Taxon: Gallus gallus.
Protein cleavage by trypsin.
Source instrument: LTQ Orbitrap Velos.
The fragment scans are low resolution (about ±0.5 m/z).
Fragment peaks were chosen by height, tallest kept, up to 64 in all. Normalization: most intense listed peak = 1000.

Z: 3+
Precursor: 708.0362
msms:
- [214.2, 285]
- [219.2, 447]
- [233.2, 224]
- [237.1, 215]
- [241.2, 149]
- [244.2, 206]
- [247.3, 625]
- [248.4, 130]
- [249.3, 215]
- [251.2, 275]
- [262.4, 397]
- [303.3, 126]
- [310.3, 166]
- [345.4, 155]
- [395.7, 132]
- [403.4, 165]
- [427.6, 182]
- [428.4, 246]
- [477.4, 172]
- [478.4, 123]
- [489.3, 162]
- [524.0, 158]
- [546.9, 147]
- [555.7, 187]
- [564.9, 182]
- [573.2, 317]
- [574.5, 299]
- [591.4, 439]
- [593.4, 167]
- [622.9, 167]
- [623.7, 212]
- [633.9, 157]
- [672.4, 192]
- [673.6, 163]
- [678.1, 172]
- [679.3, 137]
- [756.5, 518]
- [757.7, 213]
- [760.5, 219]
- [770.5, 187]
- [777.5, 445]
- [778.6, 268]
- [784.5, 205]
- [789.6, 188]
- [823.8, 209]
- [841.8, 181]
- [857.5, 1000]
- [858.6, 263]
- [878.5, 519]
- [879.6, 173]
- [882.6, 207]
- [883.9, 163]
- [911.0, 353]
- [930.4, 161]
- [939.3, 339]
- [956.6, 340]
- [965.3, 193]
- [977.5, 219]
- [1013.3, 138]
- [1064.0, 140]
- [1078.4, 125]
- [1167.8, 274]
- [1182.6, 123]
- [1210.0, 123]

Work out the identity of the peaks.
mz,ion
262.4,y2
477.4,y4
591.4,y5
777.5,y6
878.5,y7
977.5,y8
244.2,b2
251.2,b4²⁺
784.5,b7
573.2,b10²⁺
622.9,b11²⁺
823.8,b14²⁺
760.5,y6-NH3
756.5,a7
778.6,y6 isotope
879.6,y7 isotope

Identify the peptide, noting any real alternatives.
DQKEAVLTFLVTWNTNSR [0.99]